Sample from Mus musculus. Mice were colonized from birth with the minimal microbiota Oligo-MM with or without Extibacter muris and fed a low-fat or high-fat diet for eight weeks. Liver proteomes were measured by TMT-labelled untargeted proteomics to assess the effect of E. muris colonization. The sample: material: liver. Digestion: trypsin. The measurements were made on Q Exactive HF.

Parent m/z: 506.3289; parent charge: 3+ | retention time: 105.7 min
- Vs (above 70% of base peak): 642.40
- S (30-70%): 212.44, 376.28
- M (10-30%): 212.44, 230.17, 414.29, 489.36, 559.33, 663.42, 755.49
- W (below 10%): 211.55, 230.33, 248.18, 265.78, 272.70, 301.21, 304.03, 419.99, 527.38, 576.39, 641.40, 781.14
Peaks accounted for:
ion	m/z
y1	376.28
y2	489.36
y3	576.39
y4	663.42
b1	301.21
b2	414.29
b3	527.38
b4	642.40
b5	755.49
cleaved tag	230.17
Sequence: [+229.1629]-ALIDIVSSLK[+229.1629] (prob. 0.99)
Modifications: a TMT 6/10/11-plex tag on the N-terminus and a TMT 6/10/11-plex tag on K10
Molecular formula: C64[13C]8H127N13[15N]2O19
Precursor error: +0.5 ppm
Share of listed intensity explained: 68%
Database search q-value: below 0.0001
Protein: Acyl-CoA 6-desaturase (Fads2, Q9Z0R9)
Location: 422-431
Organism: Mus musculus
Precursor neutral mass: 1515.965 Da
Residues whose order the peaks leave open: none